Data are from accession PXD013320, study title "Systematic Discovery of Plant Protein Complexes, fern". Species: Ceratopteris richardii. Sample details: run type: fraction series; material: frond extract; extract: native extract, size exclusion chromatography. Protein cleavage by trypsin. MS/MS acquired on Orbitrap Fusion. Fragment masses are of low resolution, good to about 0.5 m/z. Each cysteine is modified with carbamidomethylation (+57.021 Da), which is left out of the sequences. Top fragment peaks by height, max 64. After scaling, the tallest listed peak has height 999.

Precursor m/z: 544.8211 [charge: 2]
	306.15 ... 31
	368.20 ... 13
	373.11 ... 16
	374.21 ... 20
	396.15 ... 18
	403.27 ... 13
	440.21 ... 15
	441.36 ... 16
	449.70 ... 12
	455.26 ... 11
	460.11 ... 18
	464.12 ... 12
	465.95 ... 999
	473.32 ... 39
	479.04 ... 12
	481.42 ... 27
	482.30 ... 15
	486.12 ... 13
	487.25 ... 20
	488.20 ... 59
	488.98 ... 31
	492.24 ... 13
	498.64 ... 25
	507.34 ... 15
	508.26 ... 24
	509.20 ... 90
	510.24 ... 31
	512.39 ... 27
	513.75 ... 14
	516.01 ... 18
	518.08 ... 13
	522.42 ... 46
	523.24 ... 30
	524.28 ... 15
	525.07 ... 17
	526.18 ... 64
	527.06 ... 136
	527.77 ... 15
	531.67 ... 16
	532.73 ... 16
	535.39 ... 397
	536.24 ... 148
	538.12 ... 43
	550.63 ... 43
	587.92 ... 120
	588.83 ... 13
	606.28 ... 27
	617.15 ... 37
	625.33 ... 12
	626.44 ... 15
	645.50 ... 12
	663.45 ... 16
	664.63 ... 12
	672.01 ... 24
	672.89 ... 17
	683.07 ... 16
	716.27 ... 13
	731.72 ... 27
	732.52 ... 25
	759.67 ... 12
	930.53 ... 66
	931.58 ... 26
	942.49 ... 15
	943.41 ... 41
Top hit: SAPFLEALLK (80%)
Fragment assignments:
930.53,y8
465.95,y8^2
535.39,parent-H2O^2
931.58,y8 M+1